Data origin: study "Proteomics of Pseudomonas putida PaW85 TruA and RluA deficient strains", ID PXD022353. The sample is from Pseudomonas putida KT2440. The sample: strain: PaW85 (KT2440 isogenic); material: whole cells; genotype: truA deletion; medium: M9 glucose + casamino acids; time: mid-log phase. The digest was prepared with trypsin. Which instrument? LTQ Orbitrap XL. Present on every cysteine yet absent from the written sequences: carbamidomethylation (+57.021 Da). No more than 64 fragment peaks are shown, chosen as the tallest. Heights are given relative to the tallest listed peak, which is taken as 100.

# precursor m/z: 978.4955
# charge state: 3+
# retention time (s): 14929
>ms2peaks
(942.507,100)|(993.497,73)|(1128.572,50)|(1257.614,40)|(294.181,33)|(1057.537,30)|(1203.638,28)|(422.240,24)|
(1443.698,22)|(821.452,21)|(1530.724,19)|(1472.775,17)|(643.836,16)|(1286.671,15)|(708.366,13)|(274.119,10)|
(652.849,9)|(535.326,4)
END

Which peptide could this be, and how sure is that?
TDIAGHIIGDPITVSWEADPYFLGAFK [99%]

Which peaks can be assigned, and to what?
294.181 is y2; 422.240 is y4; 535.326 is y5; 942.507 is y8; 1057.537 is y9; 1128.572 is y10; 1257.614 is y11; 1443.698 is y12; 1530.724 is y13; 708.366 is b7; 821.452 is b8; 993.497 is b10; 1203.638 is b12; 652.849 is b13^2; 1286.671 is b13-H2O; 643.836 is b13-H2O^2; 1472.775 is b15-H2O; 274.119 is internal-SW

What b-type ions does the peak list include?
b7, b8, b10, b12 and b13.

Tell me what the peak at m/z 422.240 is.
m/z 422.240 is identified as y4, representing the last 4 residues (GAFK), charge 1+.

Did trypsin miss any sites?
There are none.

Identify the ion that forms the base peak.
The signal at m/z 942.507 corresponds to y8, namely the last 8 residues (PYFLGAFK), charge 1+.